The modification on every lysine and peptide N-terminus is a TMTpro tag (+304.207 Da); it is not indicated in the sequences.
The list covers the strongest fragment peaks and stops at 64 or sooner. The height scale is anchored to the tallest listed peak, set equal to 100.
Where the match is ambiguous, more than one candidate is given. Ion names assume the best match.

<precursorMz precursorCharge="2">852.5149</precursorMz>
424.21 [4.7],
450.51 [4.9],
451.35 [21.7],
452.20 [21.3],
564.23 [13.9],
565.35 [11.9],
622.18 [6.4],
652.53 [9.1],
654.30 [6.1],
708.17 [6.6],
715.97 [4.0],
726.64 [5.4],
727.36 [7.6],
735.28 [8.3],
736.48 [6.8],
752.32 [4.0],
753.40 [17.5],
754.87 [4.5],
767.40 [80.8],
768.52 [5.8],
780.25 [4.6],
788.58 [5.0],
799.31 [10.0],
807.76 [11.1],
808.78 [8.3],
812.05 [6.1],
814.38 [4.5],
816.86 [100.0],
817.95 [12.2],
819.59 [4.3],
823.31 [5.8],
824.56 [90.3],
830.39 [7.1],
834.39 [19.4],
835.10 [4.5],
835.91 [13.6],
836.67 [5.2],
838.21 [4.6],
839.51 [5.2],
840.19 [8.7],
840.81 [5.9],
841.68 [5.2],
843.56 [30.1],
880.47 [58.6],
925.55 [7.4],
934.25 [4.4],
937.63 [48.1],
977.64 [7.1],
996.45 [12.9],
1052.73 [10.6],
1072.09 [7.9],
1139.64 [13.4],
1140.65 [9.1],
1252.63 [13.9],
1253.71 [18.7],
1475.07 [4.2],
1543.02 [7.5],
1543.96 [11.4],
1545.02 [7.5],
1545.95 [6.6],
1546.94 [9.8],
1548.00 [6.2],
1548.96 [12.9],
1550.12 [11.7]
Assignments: 424.21 a1+ | 451.35 y1+ | 564.23 y2+ | 652.53 b3+ | 727.36 y3+ | 767.40 b4+ | 768.52 b4+ 13C | 824.56 y4+ | 843.56 precursor-H2O++ | 880.47 b5+ | 937.63 y5+ | 977.64 b6+ | 1052.73 y6+ | 1139.64 y7+ | 1252.63 y8+ | 1253.71 b8+
Candidate peptides:
* FISDIPYLK (confidence 99%)
Modified residues: only the fixed ones | Elemental formula: C70[13C]14H132N12[15N]4O20 | Cleavages seen: 8 of 8 | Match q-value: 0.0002 | Protein: LINE-1 type transposase domain-containing protein 1 (L1td1, Q587J6) | Protein positions: 767-775 | Organism: Mus musculus | Order not fixed by the main ion series: none

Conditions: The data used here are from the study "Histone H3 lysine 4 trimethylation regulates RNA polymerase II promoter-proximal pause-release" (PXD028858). The sample was taken from Mus musculus. Cell lysates immunoprecipitated with anti-RNAPII (8WG16) or IgG, on-bead trypsin/LysC digestion, TMTpro labelling, pooled, high-pH reversed-phase fractionation into 4 fractions plus unfractionated; nanoAcquity LC on Orbitrap Fusion Lumos. Experimental condition: strain: E14 embryonic stem cells, DPY30-mAID; material: cells; extract: immunoprecipitate; mixed conditions: vehicle (DMSO) 0 h and auxin 8 h; anti-RNA polymerase II and IgG control pull-downs. The protein sample was treated with trypsin for digestion. Peptides were fragmented with CID and the spectra were recorded on Orbitrap Fusion Lumos. Fragment tolerance: 0.5 m/z.